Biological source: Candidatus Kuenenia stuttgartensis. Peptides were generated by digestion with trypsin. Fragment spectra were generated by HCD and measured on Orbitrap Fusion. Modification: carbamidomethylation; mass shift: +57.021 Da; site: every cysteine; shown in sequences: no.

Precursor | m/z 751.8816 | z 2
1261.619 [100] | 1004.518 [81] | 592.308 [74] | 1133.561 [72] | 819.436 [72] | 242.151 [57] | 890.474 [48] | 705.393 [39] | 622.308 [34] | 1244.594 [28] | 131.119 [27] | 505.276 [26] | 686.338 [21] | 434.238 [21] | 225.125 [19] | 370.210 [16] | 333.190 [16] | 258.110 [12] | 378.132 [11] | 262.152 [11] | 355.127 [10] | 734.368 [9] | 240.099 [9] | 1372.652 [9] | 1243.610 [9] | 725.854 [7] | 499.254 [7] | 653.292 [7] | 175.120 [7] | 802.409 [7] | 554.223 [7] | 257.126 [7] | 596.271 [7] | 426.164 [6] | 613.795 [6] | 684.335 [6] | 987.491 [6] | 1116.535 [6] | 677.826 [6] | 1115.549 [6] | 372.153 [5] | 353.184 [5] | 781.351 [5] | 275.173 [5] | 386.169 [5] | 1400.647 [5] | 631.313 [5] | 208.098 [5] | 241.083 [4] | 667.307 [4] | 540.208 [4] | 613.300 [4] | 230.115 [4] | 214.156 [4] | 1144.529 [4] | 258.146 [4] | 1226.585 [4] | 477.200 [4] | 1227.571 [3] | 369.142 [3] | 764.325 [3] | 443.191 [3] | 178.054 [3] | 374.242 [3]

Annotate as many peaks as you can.
| m/z | ion |
|---|---|
| 175.120 | y1 +R |
| 262.152 | y2 +S |
| 333.190 | y3 +A |
| 434.238 | y4 +T |
| 505.276 | y5 +A |
| 592.308 | y6 +S |
| 705.393 | y7 +L |
| 819.436 | y8 +N |
| 890.474 | y9 +A |
| 1004.518 | y10 +N |
| 1133.561 | y11 +E |
| 1261.619 | y12 +Q |
| 631.313 | y12^2+ |
| 242.151 | b2 +LQ |
| 370.210 | b3 +Q |
| 499.254 | b4 +E |
| 613.300 | b5 +N |
| 684.335 | b6 +A |
| 802.409 | y8-17 |
| 987.491 | y10-17 |
| 1115.549 | y11-18 |
| 1116.535 | y11-17 |
| 1243.610 | y12-18 |
| 1244.594 | y12-17 |
| 622.308 | y12-18^2+ |
| 1372.652 | y13-17 |
| 686.338 | y13-18^2+ |
| 225.125 | b2-17 |
| 353.184 | b3-17 |
| 596.271 | b5-17 |
| 667.307 | b6-17 |
| 781.351 | b7-17 |
| 214.156 | a2 |
| 230.115 | internal QE-28 |
| 240.099 | internal QE-18 |
| 257.126 | internal QQ |
| 258.110 | internal QE |
| 372.153 | internal QEN |
| 386.169 | internal QQE |
| 443.191 | internal QENA |

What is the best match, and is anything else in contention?
1. LQQENANLSATASR (confidence 99%)

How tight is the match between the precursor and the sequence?
Theoretical m/z 751.8815; mass error +0.1 ppm.

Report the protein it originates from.
Flagellar motor rotation protein MotB (motB, Q1PWX8, Kuenenia stuttgartiensis), residues 46 to 59.

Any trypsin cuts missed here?
There are none.

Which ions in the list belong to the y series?
y1, y2, y3, y4, y5, y6, y7, y8, y9, y10, y11 and y12.